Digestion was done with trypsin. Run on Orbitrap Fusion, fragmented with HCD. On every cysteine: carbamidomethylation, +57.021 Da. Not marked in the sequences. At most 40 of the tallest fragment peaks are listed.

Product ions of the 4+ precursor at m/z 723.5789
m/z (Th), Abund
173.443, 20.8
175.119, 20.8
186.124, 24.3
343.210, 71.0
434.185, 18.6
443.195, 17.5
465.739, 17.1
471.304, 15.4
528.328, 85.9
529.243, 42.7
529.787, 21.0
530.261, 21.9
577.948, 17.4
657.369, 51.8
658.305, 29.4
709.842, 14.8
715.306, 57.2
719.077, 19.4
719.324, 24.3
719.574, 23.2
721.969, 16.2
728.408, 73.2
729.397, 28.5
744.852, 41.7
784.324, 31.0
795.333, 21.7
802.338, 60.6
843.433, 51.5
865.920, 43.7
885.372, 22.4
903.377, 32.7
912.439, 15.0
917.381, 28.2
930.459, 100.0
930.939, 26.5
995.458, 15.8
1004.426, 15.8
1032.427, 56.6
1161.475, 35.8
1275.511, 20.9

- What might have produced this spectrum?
  GRAEDEGSTEEGGKADEDKSDAEGKPAR (confident, 99%)

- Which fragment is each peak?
  - 175.119: y1 +R
- 343.210: y3 +PA
- 471.304: y4 +K
- 528.328: y5 +G
- 657.369: y6 +E
- 728.408: y7 +A
- 843.433: y8 +D
- 930.459: y9 +S
- 465.739: y9++
- 529.787: y10++ +K
- 744.852: y14++
- 865.920: y17++ +GGK
- 529.243: b5
- 715.306: b7 +EG
- 802.338: b8 +S
- 903.377: b9 +T
- 1032.427: b10 +E
- 1161.475: b11 +E
- 1275.511: b13 +GG
- 795.333: b16++ +KAD
- 917.381: b18++ +ED
- 721.969: b21+++ +KSD
- 784.324: b8-H2O
- 885.372: b9-H2O
- 443.195: b9-H2O++
- 1004.426: a10
- 719.077: prec-H2O++++
- 719.324: prec-NH3++++
- 186.124: internal-GK
- 719.574: prec-NH3++++ isotope

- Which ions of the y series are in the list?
  y1, y3, y4, y5, y6, y7, y8, y9, y10, y14 and y17.

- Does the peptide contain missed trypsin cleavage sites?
  After R2, K14 and K19; 3 in total.

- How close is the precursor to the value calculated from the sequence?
  Theory gives m/z 723.5776; the error is then +1.8 ppm.